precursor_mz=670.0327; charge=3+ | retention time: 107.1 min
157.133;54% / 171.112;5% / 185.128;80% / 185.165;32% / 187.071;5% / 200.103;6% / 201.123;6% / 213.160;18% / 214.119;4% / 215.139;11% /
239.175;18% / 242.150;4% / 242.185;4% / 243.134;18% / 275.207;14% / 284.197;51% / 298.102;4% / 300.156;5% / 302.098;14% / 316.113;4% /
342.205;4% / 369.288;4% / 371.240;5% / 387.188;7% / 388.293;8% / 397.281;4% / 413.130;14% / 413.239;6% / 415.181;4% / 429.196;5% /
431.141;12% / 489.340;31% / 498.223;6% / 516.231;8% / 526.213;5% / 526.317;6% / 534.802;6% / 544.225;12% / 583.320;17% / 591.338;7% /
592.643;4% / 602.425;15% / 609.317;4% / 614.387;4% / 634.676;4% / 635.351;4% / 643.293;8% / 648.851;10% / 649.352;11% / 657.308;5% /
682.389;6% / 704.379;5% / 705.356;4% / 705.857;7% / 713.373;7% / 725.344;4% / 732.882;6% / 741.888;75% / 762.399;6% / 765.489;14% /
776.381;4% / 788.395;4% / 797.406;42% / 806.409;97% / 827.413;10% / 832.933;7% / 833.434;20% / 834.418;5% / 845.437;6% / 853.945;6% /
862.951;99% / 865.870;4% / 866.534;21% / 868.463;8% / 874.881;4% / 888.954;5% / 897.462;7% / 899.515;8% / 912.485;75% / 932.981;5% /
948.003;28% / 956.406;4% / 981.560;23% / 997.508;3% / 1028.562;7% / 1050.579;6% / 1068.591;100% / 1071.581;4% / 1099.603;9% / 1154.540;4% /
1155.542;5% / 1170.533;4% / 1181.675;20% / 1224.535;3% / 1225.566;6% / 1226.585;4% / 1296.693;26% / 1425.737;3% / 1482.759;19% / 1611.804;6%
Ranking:
1) LAVLEGEDISDTYITLKK - firm
Modified residues: none; Precursor mass error: -0.7 ppm; Share of listed intensity explained: 78%; Bonds covered: 16 of 17; Protein match: Twitching motility protein PilT (CLOSTASPAR_06076, C0D9X6); Residues: 90-107; Organism: [Clostridium] asparagiforme; Measured neutral mass: 2007.076 Da; Stretches of unproven order: none
Fragment annotation:
* 275.207 = y2
* 388.293 = y3
* 489.340 = y4
* 602.425 = y5
* 765.489 = y6
* 866.534 = y7
* 981.560 = y8
* 1068.591 = y9
* 534.802 = y9^2
* 1181.675 = y10
* 591.338 = y10^2
* 1296.693 = y11
* 648.851 = y11^2
* 1425.737 = y12
* 713.373 = y12^2
* 1482.759 = y13
* 741.888 = y13^2
* 1611.804 = y14
* 806.409 = y14^2
* 862.951 = y15^2
* 912.485 = y16^2
* 948.003 = y17^2
* 185.128 = b2
* 284.197 = b3
* 397.281 = b4
* 526.317 = b5
* 827.413 = b8
* 1050.579 = y9-18
* 732.882 = y13-18^2
* 797.406 = y14-18^2
* 853.945 = y15-18^2
* 157.133 = a2
* 369.288 = a4
* 171.112 = int AV
* 185.165 = int VL-28
* 187.071 = int EG
* 201.123 = int IS
* 213.160 = int VL
* 215.139 = int IT
* 242.185 = int LK
* 243.134 = int LE
* 298.102 = int EGE-18
* 300.156 = int LEG
* 302.098 = int GED
* 316.113 = int EGE
* 413.239 = int AVLE
* 415.181 = int GEDI
* 429.196 = int LEGE
* 431.141 = int EGED
* 649.352 = y11^2 iso1

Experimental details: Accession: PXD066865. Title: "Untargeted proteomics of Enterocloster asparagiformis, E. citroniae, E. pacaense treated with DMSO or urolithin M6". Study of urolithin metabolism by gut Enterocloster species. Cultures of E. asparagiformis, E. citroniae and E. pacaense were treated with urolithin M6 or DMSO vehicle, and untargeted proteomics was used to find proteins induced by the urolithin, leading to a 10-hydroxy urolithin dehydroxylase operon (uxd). Sample details: material: cell lysate; treatment: vehicle (DMSO); time: 4 h. The digestion used trypsin. The instrument was Orbitrap Fusion.